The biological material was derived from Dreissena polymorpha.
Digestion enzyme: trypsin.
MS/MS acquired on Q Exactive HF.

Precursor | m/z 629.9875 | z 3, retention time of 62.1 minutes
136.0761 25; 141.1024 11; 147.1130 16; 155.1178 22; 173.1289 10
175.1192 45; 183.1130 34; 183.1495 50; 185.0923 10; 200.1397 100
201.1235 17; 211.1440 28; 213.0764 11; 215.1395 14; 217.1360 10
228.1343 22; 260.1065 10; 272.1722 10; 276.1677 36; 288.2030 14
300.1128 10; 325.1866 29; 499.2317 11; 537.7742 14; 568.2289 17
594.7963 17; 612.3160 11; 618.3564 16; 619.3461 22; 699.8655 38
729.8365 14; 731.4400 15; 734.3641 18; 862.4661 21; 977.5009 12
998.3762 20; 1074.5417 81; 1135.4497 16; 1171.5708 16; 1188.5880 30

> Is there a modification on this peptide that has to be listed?
No reportable modification.

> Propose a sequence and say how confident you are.
NLFDPINPDKDTIETR (99%)

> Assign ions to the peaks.
175.1192 y1 | 276.1677 y2 | 619.3461 y5 | 734.3641 y6 | 862.4661 y7 | 977.5009 y8 | 1074.5417 y9 | 537.7742 y9++ | 1188.5880 y10 | 594.7963 y10++ | 699.8655 y12++ | 228.1343 b2 | 1171.5708 y10-NH3 | 200.1397 a2 | 183.1495 int PI-CO | 211.1440 int PI | 215.1395 int TI | 325.1866 int PIN

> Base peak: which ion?
m/z 200.1397 is due to a2, that is, the first 2 residues (NL), charge 1+, minus CO.

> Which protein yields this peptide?
Transmembrane protein 143 (DPMN_176870, A0A9D4E9X7), residues 173 to 188; number of other genes with the same peptide: 1.

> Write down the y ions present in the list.
y1, y2, y5, y6, y7, y8, y9, y10 and y12.